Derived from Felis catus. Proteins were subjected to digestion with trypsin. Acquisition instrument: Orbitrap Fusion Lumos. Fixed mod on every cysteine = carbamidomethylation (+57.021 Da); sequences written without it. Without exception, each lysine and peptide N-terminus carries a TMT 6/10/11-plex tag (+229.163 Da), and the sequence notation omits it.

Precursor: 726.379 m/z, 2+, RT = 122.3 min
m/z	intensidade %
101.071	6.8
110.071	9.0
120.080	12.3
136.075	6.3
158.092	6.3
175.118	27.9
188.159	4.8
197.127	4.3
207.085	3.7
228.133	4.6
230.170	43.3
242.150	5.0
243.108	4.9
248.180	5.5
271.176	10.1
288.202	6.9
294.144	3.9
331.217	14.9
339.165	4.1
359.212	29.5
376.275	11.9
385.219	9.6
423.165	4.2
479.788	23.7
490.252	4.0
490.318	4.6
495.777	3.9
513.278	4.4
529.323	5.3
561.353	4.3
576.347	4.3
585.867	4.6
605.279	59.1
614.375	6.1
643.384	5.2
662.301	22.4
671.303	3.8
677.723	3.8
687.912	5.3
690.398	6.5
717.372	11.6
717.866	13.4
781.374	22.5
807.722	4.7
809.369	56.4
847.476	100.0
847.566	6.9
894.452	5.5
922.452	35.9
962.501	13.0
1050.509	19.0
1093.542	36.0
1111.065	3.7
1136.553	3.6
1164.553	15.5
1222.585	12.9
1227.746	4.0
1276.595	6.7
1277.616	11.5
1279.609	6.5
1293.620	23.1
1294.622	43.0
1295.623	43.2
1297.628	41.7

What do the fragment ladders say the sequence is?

The neutral mass of the precursor (m/z 726.379, 2+) is 1450.743 Da.

y ladder, starting at 19.018 for water plus a proton, read from the C-terminus:
y1 175.118: +156.100 = R
y2 288.202: +113.084 = L/I
y(n) 643.384: +355.182 = a gap that this step does not resolve
y(n) 847.476: +204.092 = maybe F + G; order not shown
y(n) 962.501: +115.025 = D
y(n) 1093.542: +131.041 = M
Interval from the last y ion to the full peptide (MH+): 358.21 = E with the terminal +229.16

The b series goes from the N-terminus, and its starting value is a proton (1.007):
b1 359.212: +358.205 = E with the terminal +229.16
b2 490.252: +131.040 = M
b3 605.279: +115.027 = D
b4 662.301: +57.022 = G
b5 809.369: +147.068 = F
b6 922.452: +113.083 = L/I
b7 1050.509: +128.057 = Q
b8 1164.553: +114.044 = N
Subtract the last b ion from the whole peptide (MH+, less water): 269.19 = maybe L/I + R; order not shown

The matching sequence is EMDGFLQNLR, which has a calculated mass of 1450.744 Da. The masses do not tell L from I, so that choice is not read from the ladders.

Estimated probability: 99%
Peak annotations: 101.071 imm. Q; 120.080 imm. F; 158.092 y1-NH3; 175.118 y1; 228.133 NL internal; 230.170 tag ion; 242.150 LQ internal; 243.108 QN internal; 271.176 y2-NH3; 288.202 y2; 331.217 a1; 359.212 b1; 385.219 y3-NH3; 490.252 b2; 513.278 y4-NH3; 605.279 b3; 643.384 y5; 662.301 b4; 717.372 prec-H2O++; 717.866 prec-NH3++; 781.374 a5; 809.369 b5; 847.476 y7; 894.452 a6; 922.452 b6; 962.501 y8; 1050.509 b7; 1093.542 y9; 1136.553 a8; 1164.553 b8